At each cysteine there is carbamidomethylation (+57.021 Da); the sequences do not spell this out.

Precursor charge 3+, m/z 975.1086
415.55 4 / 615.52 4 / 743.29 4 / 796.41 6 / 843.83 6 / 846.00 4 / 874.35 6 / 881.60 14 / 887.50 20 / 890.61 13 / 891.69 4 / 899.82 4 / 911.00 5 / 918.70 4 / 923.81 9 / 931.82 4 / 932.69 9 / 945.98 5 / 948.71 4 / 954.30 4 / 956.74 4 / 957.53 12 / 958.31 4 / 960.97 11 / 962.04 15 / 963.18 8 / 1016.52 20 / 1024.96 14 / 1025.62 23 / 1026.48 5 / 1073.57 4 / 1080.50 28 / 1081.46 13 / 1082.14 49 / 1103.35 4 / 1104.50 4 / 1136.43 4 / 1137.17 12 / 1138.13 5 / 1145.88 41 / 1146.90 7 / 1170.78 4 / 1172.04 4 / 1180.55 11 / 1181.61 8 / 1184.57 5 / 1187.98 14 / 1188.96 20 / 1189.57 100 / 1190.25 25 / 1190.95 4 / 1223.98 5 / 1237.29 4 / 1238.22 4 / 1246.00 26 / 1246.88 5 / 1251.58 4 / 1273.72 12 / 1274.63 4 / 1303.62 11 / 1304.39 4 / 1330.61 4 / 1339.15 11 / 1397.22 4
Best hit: MDADLSQLQ[Deamidated]TEVEEAVQECRNAEEK
Reliability: 40%
Close rivals: MDADLSQLQTEVEEAVQECRNAEEK isolated at M+1 - 25%; MDADLSQLQTEVEEAVQECRN[Deamidated]AEEK - 10%; MDADLSQ[Deamidated]LQTEVEEAVQECRNAEEK - 5%
Fragment matches for the leading candidate: y14++ (846.00); y16++ (960.97); y17++ (1025.62); y18++ (1082.14); y19++ (1145.88); y20++ (1189.57); y21++ (1246.00); y22++ (1303.62); y23++ (1339.15); b8 (874.35); b10 (1104.50); y17-H2O++ (1016.52); y19-H2O++ (1137.17); y20-H2O++ (1180.55); b7-H2O (743.29); b19-H2O++ (1080.50)

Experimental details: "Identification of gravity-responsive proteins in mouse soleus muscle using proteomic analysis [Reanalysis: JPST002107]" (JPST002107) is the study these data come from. Organism of origin: Mus musculus. The protease here was trypsin. Instrument: LTQ Orbitrap Elite; fragmentation: CID. Fragment masses are of low resolution, good to about 0.5 m/z.